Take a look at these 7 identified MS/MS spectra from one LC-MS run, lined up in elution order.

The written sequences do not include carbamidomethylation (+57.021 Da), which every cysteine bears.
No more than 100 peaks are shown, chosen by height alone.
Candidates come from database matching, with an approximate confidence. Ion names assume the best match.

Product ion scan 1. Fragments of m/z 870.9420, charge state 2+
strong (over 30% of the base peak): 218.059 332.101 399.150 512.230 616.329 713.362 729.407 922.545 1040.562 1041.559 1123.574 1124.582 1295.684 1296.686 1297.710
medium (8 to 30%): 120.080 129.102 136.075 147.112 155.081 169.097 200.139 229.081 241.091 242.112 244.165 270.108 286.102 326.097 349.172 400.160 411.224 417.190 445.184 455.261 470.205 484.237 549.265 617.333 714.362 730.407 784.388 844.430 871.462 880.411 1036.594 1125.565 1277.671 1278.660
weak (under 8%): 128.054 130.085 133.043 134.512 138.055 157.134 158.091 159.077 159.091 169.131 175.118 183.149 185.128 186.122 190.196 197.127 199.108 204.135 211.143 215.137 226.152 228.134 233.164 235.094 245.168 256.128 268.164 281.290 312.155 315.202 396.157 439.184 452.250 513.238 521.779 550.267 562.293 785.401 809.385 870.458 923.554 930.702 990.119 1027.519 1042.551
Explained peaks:
* 129.102 = y1-H2O
* 130.085 = y1-NH3
* 133.043 = imm(C(cam))
* 147.112 = y1
* 218.059 = b2
* 256.128 = int(PGT)
* 268.164 = int(LPG)
* 312.155 = int(PVD)
* 332.101 = b3
* 349.172 = y3
* 417.190 = a4
* 445.184 = b4
* 452.250 = int(PGTPV)
* 562.293 = y11-H2O^2+
* 616.329 = y6
* 617.333 = y6 iso1
* 729.407 = y7
* 730.407 = y7 iso1
* 844.430 = y8
* 1040.562 = y10
* 1041.559 = y10 iso1
* 1277.671 = y13-H2O
* 1278.660 = y13-NH3
* 1295.684 = y13
* 1296.686 = y13 iso1
Best match: GCNLPGTPVDLPAVSDK as its M+1 isotope (99%)
Molecular formula: C74H122N20O26S
Species: Mytilus edulis

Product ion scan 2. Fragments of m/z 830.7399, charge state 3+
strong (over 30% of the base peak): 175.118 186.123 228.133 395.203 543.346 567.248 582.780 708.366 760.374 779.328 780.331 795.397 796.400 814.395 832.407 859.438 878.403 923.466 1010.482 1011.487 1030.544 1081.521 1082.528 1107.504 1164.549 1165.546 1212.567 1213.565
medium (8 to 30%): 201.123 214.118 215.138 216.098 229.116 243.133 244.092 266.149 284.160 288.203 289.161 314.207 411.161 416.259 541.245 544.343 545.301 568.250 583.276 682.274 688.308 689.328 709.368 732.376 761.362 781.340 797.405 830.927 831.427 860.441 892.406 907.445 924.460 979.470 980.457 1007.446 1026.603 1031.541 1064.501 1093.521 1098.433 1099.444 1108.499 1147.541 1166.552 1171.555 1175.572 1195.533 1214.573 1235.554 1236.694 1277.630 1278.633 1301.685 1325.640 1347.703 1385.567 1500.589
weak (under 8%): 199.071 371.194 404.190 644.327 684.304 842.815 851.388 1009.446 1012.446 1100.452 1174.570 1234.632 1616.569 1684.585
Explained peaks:
* 175.118 = y1
* 216.098 = int(SQ)
* 288.203 = y2
* 371.194 = int(EQL)
* 416.259 = y3
* 545.301 = y4
* 582.780 = b11^2+
* 644.327 = b6
* 708.366 = y5
* 709.368 = y5 iso1
* 795.397 = y6
* 796.400 = y6 iso1
* 797.405 = y6 iso2
* 814.395 = b8-H2O
* 832.407 = b8
* 923.466 = y7
* 979.470 = b9
* 1010.482 = y8
* 1011.487 = y8 iso1
* 1064.501 = y9-NH3
* 1081.521 = y9
* 1082.528 = y9 iso1
* 1093.521 = b10
* 1147.541 = b11-NH3
* 1164.549 = b11
* 1165.546 = b11 iso1
* 1166.552 = b11 iso2
* 1195.533 = y10-NH3
* 1212.567 = y10
* 1213.565 = y10 iso1
* 1214.573 = y10 iso2
* 1277.630 = b12
* 1278.633 = b12 iso1
* 1325.640 = y11
Best match: KLGTDESTFNAIMASQSYEQLR as its M+1 isotope (99%)
Molecular formula: C106H169N29O38S
Species: Mytilus edulis

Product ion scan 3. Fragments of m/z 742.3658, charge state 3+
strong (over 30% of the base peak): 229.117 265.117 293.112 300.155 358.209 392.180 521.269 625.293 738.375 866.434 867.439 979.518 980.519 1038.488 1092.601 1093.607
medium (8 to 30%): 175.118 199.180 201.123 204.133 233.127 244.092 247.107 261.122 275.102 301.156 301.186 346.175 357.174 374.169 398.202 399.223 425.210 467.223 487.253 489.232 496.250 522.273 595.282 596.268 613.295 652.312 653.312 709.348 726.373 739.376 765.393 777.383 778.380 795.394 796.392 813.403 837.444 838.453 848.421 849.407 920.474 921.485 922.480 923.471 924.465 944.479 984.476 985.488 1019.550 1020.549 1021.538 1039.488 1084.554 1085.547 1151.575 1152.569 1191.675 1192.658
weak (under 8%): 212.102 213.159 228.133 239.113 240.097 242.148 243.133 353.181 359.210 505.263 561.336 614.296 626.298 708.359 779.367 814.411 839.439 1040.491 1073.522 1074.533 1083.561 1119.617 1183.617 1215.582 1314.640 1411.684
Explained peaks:
* 204.133 = y2
* 212.102 = int(GPG)
* 239.113 = b2-H2O
* 240.097 = b2-NH3
* 301.186 = y3
* 346.175 = int(TLM)
* 353.181 = b3-NH3
* 357.174 = int(LNE)
* 358.209 = y4
* 359.210 = y4 iso1
* 392.180 = int(YID)
* 425.210 = y8-NH3^2+
* 467.223 = b4-NH3
* 489.232 = int(PYID)
* 521.269 = y5
* 522.273 = y5 iso1
* 595.282 = b5-H2O
* 596.268 = b5-NH3
* 613.295 = b5
* 614.296 = b5 iso1
* 652.312 = y6
* 653.312 = y6 iso1
* 708.359 = b6-H2O
* 709.348 = b6-NH3
* 726.373 = b6
* 765.393 = y7
* 795.394 = b7-H2O
* 796.392 = b7-H2O iso1
* 813.403 = b7
* 814.411 = b7 iso1
* 848.421 = y8-H2O
* 849.407 = y8-NH3
* 866.434 = y8
* 867.439 = y8 iso1
* 923.471 = y9
* 984.476 = y18^2+
* 1038.488 = y10
* 1039.488 = y10 iso1
* 1040.491 = y10 iso2
* 1073.522 = b9
* 1074.533 = b9 iso1
* 1151.575 = y11
* 1152.569 = y11 iso1
* 1314.640 = y12
* 1411.684 = y13
Best match: QQLNEISPYIDGTLMYGPGK as its M+1 isotope (90%)
Molecular formula: C99H154N24O32S
Species: Mytilus edulis

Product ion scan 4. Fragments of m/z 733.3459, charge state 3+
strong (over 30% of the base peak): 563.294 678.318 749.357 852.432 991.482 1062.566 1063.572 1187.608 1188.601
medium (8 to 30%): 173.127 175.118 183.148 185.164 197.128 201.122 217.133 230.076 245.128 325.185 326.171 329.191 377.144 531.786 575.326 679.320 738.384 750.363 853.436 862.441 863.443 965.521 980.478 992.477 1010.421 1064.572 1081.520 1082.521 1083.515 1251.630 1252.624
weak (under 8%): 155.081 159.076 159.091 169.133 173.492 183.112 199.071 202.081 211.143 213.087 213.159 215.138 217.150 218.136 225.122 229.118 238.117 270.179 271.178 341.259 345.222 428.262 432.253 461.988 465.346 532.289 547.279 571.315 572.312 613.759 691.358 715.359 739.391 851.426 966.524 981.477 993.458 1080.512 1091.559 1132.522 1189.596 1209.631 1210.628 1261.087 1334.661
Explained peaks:
* 175.118 = y1
* 202.081 = a2
* 230.076 = b2
* 271.178 = y2-NH3
* 326.171 = int(PVE)
* 345.222 = y3
* 377.144 = b3
* 432.253 = y4
* 563.294 = y5
* 678.318 = y6
* 679.320 = y6 iso1
* 749.357 = y7
* 750.363 = y7 iso1
* 862.441 = y8
* 863.443 = y8 iso1
* 991.482 = y9
* 992.477 = y9 iso1
* 1010.421 = b8
* 1187.608 = y11
* 1188.601 = y11 iso1
* 1189.596 = y11 iso2
* 1334.661 = y12
Best match: NDFQDDKFPVEIADMSGLR as its M+1 isotope (99%)
Molecular formula: C95H145N25O33S
Species: Mytilus edulis

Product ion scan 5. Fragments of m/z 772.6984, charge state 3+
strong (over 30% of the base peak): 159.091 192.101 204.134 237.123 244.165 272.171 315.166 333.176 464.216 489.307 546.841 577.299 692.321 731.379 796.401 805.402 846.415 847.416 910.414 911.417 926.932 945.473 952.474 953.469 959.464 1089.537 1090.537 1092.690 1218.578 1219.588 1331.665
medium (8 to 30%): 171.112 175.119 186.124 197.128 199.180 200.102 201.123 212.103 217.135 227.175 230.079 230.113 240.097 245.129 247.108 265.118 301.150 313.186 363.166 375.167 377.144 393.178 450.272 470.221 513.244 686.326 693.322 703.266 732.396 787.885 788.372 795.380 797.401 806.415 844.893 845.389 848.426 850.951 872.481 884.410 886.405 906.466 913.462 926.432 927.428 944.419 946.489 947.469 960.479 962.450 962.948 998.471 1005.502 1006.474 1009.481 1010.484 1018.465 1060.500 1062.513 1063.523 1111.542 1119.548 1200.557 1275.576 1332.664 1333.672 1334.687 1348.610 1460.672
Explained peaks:
* 186.124 = y2-H2O
* 204.134 = y2
* 237.123 = a2
* 247.108 = b2-H2O
* 265.118 = b2
* 301.150 = int(TQA)
* 315.166 = y3-H2O
* 333.176 = y3
* 363.166 = int(QAY)
* 375.167 = b3-H2O
* 393.178 = b3
* 464.216 = b4
* 513.244 = int(HFLD)
* 577.299 = y5
* 692.321 = y6
* 693.322 = y6 iso1
* 787.885 = y13^2+
* 788.372 = y7-NH3
* 805.402 = y7
* 844.893 = y14^2+
* 845.389 = y14^2+ iso1
* 926.432 = b15^2+
* 926.932 = b15^2+ iso1
* 927.428 = b15^2+ iso2
* 952.474 = y8
* 953.469 = y8 iso1
* 1089.537 = y9
* 1090.537 = y9 iso1
* 1200.557 = y10-H2O
* 1218.578 = y10
* 1219.588 = y10 iso1
* 1331.665 = y11
* 1332.664 = y11 iso1
* 1333.672 = y11 iso2
Best match: YTQAYNNELEHFLDIMEGK as its M+1 isotope (99%)
Molecular formula: C103H151N25O34S
Species: Mytilus edulis

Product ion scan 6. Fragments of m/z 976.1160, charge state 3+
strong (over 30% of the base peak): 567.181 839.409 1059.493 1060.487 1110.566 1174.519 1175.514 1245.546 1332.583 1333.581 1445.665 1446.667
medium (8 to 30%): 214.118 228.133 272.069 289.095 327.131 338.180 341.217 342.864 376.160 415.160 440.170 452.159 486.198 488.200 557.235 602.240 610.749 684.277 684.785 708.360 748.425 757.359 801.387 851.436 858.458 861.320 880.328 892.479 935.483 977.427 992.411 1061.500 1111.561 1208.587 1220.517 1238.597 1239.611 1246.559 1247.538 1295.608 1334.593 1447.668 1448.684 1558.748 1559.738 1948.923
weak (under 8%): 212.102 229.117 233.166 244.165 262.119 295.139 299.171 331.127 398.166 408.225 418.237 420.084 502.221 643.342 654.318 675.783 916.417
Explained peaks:
* 212.102 = int(PN)
* 228.133 = int(LN)
* 262.119 = int(NF)
* 272.069 = b2-NH3
* 289.095 = b2
* 327.131 = int(DPN)
* 338.180 = y2
* 376.160 = int(NNF)
* 452.159 = b3
* 567.181 = b4
* 654.318 = int(PNTLNN)
* 708.360 = y5
* 839.409 = y6
* 861.320 = b7-H2O
* 992.411 = b8
* 1059.493 = y8
* 1174.519 = y9
* 1175.514 = y9 iso1
* 1220.517 = b10
* 1245.546 = y10
* 1246.559 = y10 iso1
* 1332.583 = y11
* 1333.581 = y11 iso1
* 1334.593 = y11 iso2
* 1445.665 = y12
* 1446.667 = y12 iso1
* 1447.668 = y12 iso2
* 1448.684 = y12 iso3
* 1558.748 = y13
Best match: CQYDPNTLNNFILSADGYMQEIYR as its M+1 isotope (98%)
Molecular formula: C128H189N33O42S2
Species: Mytilus edulis

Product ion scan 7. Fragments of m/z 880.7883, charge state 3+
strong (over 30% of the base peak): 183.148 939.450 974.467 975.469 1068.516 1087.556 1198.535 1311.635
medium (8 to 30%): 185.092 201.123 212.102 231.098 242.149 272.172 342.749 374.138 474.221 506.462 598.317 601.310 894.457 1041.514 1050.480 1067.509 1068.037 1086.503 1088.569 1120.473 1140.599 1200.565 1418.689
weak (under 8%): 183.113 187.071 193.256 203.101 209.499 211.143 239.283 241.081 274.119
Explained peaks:
* 242.149 = int(IQ)
* 894.457 = b15^2+
* 939.450 = y8
* 974.467 = b8
* 975.469 = b8 iso1
* 1050.480 = y9-NH3
* 1067.509 = y9
* 1068.516 = y9 iso1
* 1087.556 = b9
* 1311.635 = y11
Best match: NRDVLFNDIIQLMQSSQSDFLR as its M+1 isotope (90%)
Molecular formula: C114H183N33O37S
Species: Mytilus edulis

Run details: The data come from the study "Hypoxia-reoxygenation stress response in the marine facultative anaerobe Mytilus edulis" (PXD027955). Species of origin: Mytilus edulis. Experimental condition: material: digestive gland mitochondria; extract: phosphoprotein enrichment; treatment: hypoxia-reoxygenation (10 min anoxia, 15 min reoxygenation). For digestion, trypsin was used. Note that the instrument was Q Exactive.